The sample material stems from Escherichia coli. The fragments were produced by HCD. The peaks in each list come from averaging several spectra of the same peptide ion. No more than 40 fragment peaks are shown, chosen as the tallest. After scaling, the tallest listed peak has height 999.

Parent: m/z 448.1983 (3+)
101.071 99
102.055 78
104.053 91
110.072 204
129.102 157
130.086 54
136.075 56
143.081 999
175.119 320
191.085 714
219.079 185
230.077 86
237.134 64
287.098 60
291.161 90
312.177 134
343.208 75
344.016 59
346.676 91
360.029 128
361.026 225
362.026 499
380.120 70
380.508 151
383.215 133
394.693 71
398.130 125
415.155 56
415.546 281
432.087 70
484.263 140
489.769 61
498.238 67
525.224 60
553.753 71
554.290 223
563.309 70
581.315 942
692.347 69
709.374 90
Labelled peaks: 175.119 (y1 +R), 312.177 (y2 +H), 383.215 (y3 +A), 484.263 (y4 +T), 581.315 (y5 +P), 291.161 (y5^2), 709.374 (y6 +Q), 498.238 (y9^2 +GNN[Deamidated]), 219.079 (b2 +SM), 563.309 (y5-H2O), 692.347 (y6-NH3), 346.676 (y6-NH3^2), 553.753 (y10-H2O^2), 191.085 (a2), 230.077 (internal NN[Deamidated]), 287.098 (internal GNN[Deamidated]), 415.155 (internal GNN[Deamidated]Q), 101.071 (imm(Q)), 102.055 (imm(E)), 104.053 (imm(M)), 110.072 (imm(H))
Proposed peptides:
* SMEGNN[Deamidated]QPTAHR | 50%
* SMEGN[Deamidated]NQPTAHR | 45%
The peaks do not settle the modification site.
Protein match: NADH-quinone oxidoreductase subunit G (nuoG, P33602)
Taxon: Escherichia coli